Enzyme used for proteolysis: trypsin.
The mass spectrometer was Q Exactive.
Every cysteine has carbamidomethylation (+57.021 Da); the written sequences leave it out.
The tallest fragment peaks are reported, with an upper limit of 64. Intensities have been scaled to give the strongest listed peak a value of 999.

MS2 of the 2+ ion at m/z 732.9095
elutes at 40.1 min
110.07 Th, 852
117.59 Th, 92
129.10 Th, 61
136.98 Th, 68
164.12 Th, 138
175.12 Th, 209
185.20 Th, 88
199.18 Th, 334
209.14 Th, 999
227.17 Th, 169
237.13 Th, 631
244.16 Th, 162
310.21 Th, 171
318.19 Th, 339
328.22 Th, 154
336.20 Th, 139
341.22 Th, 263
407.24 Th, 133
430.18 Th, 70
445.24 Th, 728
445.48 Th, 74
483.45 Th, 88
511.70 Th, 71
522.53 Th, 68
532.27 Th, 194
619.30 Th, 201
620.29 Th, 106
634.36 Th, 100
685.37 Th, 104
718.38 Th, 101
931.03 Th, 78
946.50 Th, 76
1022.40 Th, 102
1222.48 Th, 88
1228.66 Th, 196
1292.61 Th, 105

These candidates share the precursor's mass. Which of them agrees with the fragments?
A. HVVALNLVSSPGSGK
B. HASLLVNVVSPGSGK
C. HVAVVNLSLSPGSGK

A: HVVALNLVSSPGSGK. Ion matches (b and y): 8 for A, 2 for B and 4 for C.

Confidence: secure
Assigned peaks: y5 at 445.24 | y6 at 532.27 | y7 at 619.30 | y8 at 718.38 | b2 at 237.13 | b3 at 336.20 | b4 at 407.24 | b6 at 634.36 | y1-H2O at 129.10 | b3-H2O at 318.19 | a2 at 209.14 | int. LNL at 341.22 | immonium H at 110.07